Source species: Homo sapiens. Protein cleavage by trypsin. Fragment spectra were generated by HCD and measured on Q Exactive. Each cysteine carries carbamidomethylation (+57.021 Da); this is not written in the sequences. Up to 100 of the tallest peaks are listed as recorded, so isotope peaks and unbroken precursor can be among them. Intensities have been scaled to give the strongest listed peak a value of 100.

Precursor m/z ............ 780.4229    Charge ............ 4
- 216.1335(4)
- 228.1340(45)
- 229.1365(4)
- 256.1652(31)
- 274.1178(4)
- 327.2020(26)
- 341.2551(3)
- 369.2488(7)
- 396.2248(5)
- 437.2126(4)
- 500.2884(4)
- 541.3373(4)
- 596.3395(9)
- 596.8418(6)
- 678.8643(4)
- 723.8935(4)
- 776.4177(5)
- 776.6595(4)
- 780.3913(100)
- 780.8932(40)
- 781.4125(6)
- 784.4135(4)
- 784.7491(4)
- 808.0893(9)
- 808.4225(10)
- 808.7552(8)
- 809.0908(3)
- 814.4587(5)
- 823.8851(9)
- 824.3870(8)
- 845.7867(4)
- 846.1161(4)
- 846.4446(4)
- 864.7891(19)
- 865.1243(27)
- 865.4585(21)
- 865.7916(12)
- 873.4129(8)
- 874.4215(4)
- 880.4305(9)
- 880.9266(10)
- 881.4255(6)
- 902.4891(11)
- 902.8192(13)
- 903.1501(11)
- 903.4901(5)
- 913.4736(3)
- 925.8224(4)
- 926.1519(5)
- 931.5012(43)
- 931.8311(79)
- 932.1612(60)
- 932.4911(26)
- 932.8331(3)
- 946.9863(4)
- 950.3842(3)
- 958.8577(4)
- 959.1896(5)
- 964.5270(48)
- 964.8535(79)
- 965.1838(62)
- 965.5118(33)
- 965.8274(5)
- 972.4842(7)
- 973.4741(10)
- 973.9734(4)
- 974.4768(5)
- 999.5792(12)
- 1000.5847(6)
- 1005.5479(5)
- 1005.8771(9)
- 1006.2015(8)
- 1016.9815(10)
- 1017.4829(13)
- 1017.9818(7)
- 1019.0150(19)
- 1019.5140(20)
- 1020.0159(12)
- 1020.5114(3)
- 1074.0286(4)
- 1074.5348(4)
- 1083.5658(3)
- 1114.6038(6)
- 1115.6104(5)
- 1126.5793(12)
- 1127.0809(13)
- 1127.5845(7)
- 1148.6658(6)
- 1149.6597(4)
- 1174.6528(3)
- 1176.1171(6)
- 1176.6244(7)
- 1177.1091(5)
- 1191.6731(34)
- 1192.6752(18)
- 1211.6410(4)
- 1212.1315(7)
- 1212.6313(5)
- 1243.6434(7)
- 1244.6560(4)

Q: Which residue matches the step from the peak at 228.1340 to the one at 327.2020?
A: The gap amounts to 99.0680; the matching residue is valine (V) at residue mass 99.0684.

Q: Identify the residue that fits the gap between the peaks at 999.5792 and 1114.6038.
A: A gap of 115.0246 fits asparagine (N) with deamidation, residue mass 115.0269.

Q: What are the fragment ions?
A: 814.4587 -> y7, 999.5792 -> y9 +GK, 500.2884 -> y9^2, 1114.6038 -> y10 +N[Deamidated], 1243.6434 -> y11 +E, 678.8643 -> y12^2 +L, 1019.0150 -> y18^2, 1126.5793 -> y20^2 +SK, 1176.1171 -> y21^2 +V, 784.4135 -> y21^3, 1211.6410 -> y22^2 +A, 808.0893 -> y22^3, 845.7867 -> y23^3 +L, 864.7891 -> y24^3 +G, 902.4891 -> y25^3 +L, 931.5012 -> y26^3 +S, 964.5270 -> y27^3 +V, 228.1340 -> b2 +NL, 327.2020 -> b3 +V, 396.2248 -> b4-H2O, 216.1335 -> int. SK, 229.1365 -> b2 13C, 784.7491 -> y21^3 13C, 808.4225 -> y22^3 13C, 808.7552 -> y22^3 13C2, 809.0908 -> y22^3 13C3, 846.1161 -> y23^3 13C, 846.4446 -> y23^3 13C2, 865.1243 -> y24^3 13C, 865.4585 -> y24^3 13C2, 865.7916 -> y24^3 13C3, 902.8192 -> y25^3 13C, 903.1501 -> y25^3 13C2, 903.4901 -> y25^3 13C3, 931.8311 -> y26^3 13C, 932.1612 -> y26^3 13C2, 932.4911 -> y26^3 13C3, 964.8535 -> y27^3 13C, 965.1838 -> y27^3 13C2, 965.5118 -> y27^3 13C3, 1000.5847 -> y9 13C, 1019.5140 -> y18^2 13C, 1020.0159 -> y18^2 13C2, 1020.5114 -> y18^2 13C3, 1115.6104 -> y10 13C, 1127.0809 -> y20^2 13C, 1127.5845 -> y20^2 13C2, 1176.6244 -> y21^2 13C, 1244.6560 -> y11 13C

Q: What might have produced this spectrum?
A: NLVSLGLAVSKPDMISHLEN[Deamidated]GKGPWVTVR
Chance of being right: 0.99

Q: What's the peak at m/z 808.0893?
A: Assignment for m/z 808.0893: y22^3, i.e. the last 22 residues (AVSKPDMISHLENGKGPWVTVR), charge 3+.

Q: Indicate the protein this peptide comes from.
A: Zinc finger protein 624 (ZNF624, Q9P2J8), residues 89 to 117.